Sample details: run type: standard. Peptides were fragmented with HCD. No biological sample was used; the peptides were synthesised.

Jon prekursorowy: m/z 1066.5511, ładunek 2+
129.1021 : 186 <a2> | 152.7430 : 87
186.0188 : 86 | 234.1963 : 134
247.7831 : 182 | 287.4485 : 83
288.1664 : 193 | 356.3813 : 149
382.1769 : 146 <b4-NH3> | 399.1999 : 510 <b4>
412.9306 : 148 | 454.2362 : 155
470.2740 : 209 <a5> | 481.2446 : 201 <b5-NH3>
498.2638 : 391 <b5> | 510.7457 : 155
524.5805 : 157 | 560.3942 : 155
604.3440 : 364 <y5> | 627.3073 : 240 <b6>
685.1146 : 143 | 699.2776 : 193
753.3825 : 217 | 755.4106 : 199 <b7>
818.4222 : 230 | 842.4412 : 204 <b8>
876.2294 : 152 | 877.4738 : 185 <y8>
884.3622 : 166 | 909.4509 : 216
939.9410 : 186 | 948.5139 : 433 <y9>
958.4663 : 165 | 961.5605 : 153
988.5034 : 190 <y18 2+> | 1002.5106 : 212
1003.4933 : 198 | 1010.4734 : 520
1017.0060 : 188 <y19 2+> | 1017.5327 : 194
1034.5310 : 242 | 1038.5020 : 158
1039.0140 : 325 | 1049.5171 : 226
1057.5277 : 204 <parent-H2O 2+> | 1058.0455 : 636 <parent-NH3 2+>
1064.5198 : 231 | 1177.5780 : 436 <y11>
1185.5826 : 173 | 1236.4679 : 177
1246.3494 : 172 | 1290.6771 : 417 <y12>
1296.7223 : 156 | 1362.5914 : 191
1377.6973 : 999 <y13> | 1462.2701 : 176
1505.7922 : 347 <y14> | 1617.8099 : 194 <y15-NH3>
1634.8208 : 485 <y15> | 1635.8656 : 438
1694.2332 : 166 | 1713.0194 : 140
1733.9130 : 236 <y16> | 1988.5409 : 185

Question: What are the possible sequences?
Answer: VGNQVEKSINDASSVLTSQR
Match confidence: 0.99

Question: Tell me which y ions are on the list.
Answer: y5, y8, y9, y11, y12, y13, y14, y15, y16, y18 and y19.

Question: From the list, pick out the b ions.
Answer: b4, b5, b6, b7 and b8.